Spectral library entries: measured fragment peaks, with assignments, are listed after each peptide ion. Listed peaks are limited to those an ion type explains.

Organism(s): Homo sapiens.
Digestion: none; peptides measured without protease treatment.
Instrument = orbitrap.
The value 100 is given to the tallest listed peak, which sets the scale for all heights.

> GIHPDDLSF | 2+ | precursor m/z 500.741
70.06 21 imm. P
86.10 51 imm. L/I
110.07 31 imm. H
120.08 95 imm. F
143.12 5 a2
166.09 100 y1
171.11 4 b2
253.12 30 y2
290.16 16 b3-H2O
308.17 40 b3
328.11 11 int(PDD)
465.17 5 int(HPDD)
528.23 4 int(PDDLS)
617.27 5 b6-H2O
635.28 27 b6
720.36 15 a7
748.36 23 b7
807.39 4 a8
817.38 12 b8-H2O
835.40 8 b8
Certainty: 99%

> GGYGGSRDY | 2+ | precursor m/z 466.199
87.06 3 a2
115.05 3 b2
136.08 100 imm. Y
182.08 5 y1
193.10 7 int(GY-CO)
221.09 4 int(GY)
260.10 2 b3-H2O
278.11 3 b3
358.19 2 int(GGSR)
540.24 4 y4
597.26 22 y5
636.27 2 y6-H2O
637.26 2 y6-NH3
654.28 86 y6
817.35 7 y7
Certainty: 99%

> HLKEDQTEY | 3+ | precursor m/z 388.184
84.04 20 imm. E-H2O
84.08 17 imm. K-NH3
86.10 11 imm. L/I
88.04 5 imm. D
101.07 7 imm. Q
102.06 13 imm. E
110.07 23 imm. H
136.08 100 imm. Y
182.08 40 y1
223.16 9 a2
251.15 13 b2
312.16 6 b5²⁺
490.27 5 b4-H2O
623.31 6 b5
751.37 5 b6
834.41 18 b7-H2O
Certainty: 98%

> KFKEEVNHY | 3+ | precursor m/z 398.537
84.05 6 imm. E-H2O
84.08 100 imm. K-NH3
102.06 6 imm. E
110.07 36 imm. H
120.08 12 imm. F
136.08 40 imm. Y
182.08 14 y1
252.11 6 int(NH)
259.14 4 b2-NH3
276.17 9 b2
319.14 11 y2
387.19 2 int(KEE)
405.21 2 int(FKE)
416.15 3 y3-NH3
433.18 9 y3
459.72 5 y7²⁺
515.23 4 y4-NH3
532.25 3 y4
661.29 3 y5
772.32 5 y6-H2O
773.31 3 y6-NH3
790.34 12 y6
1065.50 14 y8
Certainty: 99%